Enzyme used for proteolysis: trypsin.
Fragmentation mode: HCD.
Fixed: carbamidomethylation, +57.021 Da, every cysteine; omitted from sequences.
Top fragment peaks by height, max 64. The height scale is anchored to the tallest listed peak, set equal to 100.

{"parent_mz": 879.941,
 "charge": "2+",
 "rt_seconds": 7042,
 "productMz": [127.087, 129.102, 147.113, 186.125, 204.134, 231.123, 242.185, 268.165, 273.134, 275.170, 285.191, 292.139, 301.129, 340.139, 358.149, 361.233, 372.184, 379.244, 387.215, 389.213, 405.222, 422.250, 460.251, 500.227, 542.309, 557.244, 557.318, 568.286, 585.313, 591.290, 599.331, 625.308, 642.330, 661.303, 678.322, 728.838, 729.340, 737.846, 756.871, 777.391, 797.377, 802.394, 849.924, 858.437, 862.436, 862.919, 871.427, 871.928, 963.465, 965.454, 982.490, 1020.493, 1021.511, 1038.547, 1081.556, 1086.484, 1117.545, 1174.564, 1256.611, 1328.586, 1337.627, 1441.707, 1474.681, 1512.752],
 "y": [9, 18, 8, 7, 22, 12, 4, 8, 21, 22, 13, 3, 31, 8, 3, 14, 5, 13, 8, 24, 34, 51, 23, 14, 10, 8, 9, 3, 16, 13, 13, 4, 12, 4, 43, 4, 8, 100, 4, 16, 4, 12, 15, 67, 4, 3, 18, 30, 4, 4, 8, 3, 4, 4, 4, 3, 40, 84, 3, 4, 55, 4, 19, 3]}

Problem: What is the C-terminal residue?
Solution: The residue is lysine (K).

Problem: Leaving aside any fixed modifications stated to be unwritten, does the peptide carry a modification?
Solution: Yes, the peptide carries carbamylation on the N-terminus.

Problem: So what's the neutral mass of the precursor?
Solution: Taking the proton mass 1.00728 off the m/z and then multiplying by 2 gives 1757.867 Da.

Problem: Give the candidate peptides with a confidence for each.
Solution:
1. [Carbamyl]-LKHYGPGWVSMANAGK [0.99]

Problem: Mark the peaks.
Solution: 129.102 a1+, 147.113 y1+, 186.125 y2-H2O+, 204.134 y2+, 268.165 b2-NH3+, 273.134 internal HY-CO, 275.170 y3+, 285.191 b2+, 301.129 internal HY, 358.149 internal HYG, 372.184 y4-NH3+, 389.213 y4+, 405.222 b3-NH3+, 422.250 b3+, 460.251 y5+, 557.318 a4+, 568.286 b4-NH3+, 585.313 b4+, 591.290 y6+, 625.308 b5-NH3+, 642.330 b5+, 678.322 y7+, 728.838 y14-H2O++, 729.340 y14-NH3++, 737.846 y14++, 777.391 y8+, 871.427 prec-NH3++, 871.928 prec-NH3++ M+1, 963.465 y9+, 965.454 b8-NH3+, 982.490 b8+, 1020.493 y10+, 1081.556 b9+, 1117.545 y11+, 1174.564 y12+, 1337.627 y13+, 1474.681 y14+

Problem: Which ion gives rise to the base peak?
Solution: m/z 737.846: y14++, the last 14 residues (HYGPGWVSMANAGK), charge 2+.

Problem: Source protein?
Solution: Peptidyl-prolyl cis-trans isomerase B (PPIB, P23284), residues 130 to 145.